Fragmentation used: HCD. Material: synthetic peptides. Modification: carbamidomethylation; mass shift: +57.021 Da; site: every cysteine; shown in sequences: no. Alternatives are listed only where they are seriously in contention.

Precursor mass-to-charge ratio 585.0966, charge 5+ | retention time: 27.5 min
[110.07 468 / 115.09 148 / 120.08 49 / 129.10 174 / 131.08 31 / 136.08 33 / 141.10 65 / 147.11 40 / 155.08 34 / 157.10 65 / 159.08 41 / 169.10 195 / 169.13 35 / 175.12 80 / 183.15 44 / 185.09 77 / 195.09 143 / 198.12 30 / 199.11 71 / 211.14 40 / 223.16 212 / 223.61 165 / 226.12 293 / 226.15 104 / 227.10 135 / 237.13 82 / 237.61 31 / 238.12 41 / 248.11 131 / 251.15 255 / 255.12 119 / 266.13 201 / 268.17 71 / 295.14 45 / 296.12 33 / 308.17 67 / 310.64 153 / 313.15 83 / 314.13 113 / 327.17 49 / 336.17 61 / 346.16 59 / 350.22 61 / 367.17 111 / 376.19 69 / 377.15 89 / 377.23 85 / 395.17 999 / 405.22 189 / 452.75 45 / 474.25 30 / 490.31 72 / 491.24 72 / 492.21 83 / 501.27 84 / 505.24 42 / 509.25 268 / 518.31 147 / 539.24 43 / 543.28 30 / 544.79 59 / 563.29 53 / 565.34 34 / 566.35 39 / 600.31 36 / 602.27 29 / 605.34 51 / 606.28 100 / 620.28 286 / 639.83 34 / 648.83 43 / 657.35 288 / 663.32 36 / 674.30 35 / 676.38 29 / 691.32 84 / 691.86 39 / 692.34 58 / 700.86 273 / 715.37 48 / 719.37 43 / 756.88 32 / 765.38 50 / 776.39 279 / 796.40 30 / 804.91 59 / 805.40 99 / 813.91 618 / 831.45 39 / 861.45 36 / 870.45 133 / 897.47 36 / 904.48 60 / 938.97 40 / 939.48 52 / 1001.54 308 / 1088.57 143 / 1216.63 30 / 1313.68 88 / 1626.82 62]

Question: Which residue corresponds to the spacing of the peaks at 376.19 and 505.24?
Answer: The gap equals 129.05 and corresponds to glutamate (E), which has a residue mass of 129.04.

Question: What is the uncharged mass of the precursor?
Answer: Evaluating 5 × (m/z − 1.00728) gives 2920.447 Da.

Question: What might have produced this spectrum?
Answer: HGAEPQASPAVHLPESPQSPKGLTENSR 0.99

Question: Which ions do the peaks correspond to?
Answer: 110.07 Imm-H | 131.08 int(AS-CO) | 141.10 int(PA-CO) | 157.10 int(SP-CO) | 159.08 int(AS) | 169.10 int(PA) | 175.12 y1 | 183.15 int(LP-CO) | 185.09 int(SP) | 195.09 b2 | 198.12 int(PQ-CO) | 199.11 int(EP-CO) | 211.14 int(LP) | 223.16 int(HL-CO) | 226.12 int(PQ) | 226.15 int(PK) | 227.10 int(EP) | 237.13 int(VH) | 237.61 b5-H2O^2 | 248.11 b3-H2O | 251.15 int(HL) | 266.13 b3 | 268.17 int(PAV) | 295.14 int(SPQ-H2O) | 296.12 int(PES-H2O) | 308.17 int(AVH) | 310.64 b6^2 | 313.15 int(SPQ) | 314.13 int(PES) | 327.17 int(ASPA) | 346.16 b7^2 | 350.22 int(VHL) | 367.17 a4 | 376.19 y3 | 377.15 b4-H2O | 395.17 b4 | 405.22 int(PAVH) | 452.75 y8^2 | 501.27 y9^2 | 505.24 y4 | 518.31 int(PAVHL) | 539.24 int(PESPQ) | 544.79 y10^2 | 600.31 y11-NH3^2 | 602.27 b6-H2O | 606.28 y5 | 620.28 b6 | 648.83 y12-NH3^2 | 657.35 y12^2 | 663.32 a7 | 691.32 b7 | 691.86 y13-H2O^2 | 700.86 y13^2 | 715.37 y20^3 | 719.37 y6 | 765.38 y14^2 | 776.39 y7 | 804.91 y15-H2O^2 | 805.40 y15-NH3^2 | 813.91 y15^2 | 861.45 y16-H2O^2 | 870.45 y16^2 | 904.48 y8 | 938.97 y17^2 | 939.48 y17^2+i | 1001.54 y9 | 1088.57 y10 | 1216.63 y11 | 1313.68 y12 | 1626.82 y15

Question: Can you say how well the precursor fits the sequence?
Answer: The theoretical value, m/z 585.0958, yields a relative error of +1.3 ppm.

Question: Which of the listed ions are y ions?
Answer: y1, y3, y4, y5, y6, y7, y8, y9, y10, y11, y12, y13, y14, y15, y16, y17 and y20.